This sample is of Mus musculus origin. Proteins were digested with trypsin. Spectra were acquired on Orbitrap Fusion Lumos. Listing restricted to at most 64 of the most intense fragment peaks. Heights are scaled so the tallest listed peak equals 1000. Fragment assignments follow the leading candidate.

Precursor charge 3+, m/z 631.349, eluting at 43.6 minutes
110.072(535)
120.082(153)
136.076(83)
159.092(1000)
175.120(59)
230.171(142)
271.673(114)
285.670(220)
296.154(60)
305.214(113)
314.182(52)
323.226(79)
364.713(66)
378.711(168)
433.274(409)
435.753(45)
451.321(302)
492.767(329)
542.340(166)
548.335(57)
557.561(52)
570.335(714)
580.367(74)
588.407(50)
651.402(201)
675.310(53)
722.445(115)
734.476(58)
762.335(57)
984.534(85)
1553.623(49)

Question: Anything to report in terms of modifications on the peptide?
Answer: Yes, it bears a TMTpro tag on the N-terminus and a TMTpro tag on K10.

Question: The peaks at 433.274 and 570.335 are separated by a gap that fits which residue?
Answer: Peak-to-peak difference 137.061; matches histidine (H), residue mass 137.059.

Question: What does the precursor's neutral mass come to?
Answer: M = (m/z − 1.00728) × 3 = 1891.025 Da.

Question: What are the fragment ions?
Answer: 451.32 y1, 580.37 y2, 651.40 y3, 722.45 y4, 433.27 b1, 570.34 b2, 285.67 b2++, 378.71 b3++, 984.53 b5, 492.77 b5++, 542.34 a2, 110.07 Imm-H, 159.09 Imm-W, 305.21 cleaved tag

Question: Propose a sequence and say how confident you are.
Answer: [+304.2071]-QHWLDWAAEK[+304.2071] (firm)

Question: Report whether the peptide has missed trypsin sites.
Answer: None.

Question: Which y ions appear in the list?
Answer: y1, y2, y3 and y4.

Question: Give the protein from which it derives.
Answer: Solute carrier family 15 member 2 (Slc15a2, Q9ES07), residues 278 to 287.